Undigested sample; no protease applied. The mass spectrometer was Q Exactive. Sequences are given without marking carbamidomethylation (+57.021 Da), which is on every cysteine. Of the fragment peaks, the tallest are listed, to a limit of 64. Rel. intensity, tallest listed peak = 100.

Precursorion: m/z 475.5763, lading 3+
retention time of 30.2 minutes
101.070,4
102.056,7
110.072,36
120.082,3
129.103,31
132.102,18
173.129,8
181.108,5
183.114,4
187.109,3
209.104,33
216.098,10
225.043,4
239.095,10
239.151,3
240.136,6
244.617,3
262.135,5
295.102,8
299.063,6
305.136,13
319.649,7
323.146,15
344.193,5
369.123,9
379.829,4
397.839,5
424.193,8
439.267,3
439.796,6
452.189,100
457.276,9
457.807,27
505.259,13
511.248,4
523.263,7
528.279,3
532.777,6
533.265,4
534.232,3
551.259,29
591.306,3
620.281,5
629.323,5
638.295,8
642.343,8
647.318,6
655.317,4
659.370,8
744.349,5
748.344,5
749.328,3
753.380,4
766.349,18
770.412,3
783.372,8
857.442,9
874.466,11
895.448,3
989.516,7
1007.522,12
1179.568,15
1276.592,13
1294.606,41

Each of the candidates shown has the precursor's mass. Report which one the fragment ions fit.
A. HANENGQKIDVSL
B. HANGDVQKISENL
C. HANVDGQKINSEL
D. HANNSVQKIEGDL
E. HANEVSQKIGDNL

The peptide is HANEVSQKIGDNL (E).

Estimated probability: 99%
Peak annotations:
452.189: b(4)
110.072: imm(H)
209.104: b(2)
551.259: b(5)
132.102: y(1)
766.349: b(7)
1179.568: b(11)
323.146: b(3)
305.136: b(3)-H2O
1276.592: b(12)-NH3
1007.522: b(9)
874.466: y(8)
216.098: internal SQ
857.442: y(8)-NH3
457.276: internal SQKI
638.295: b(6)
659.370: y(6)
642.343: y(6)-NH3
424.193: a(4)
523.263: a(5)
989.516: b(9)-H2O
102.056: imm(E)
319.649: b(6)++
647.318: b(12)++
532.777: b(10)++
748.344: b(7)-H2O
181.108: a(2)
344.193: internal SQK
620.281: b(6)-H2O
101.070: imm(Q)
749.328: b(7)-NH3
534.232: b(5)-NH3
770.412: y(7)-NH3
187.109: internal VS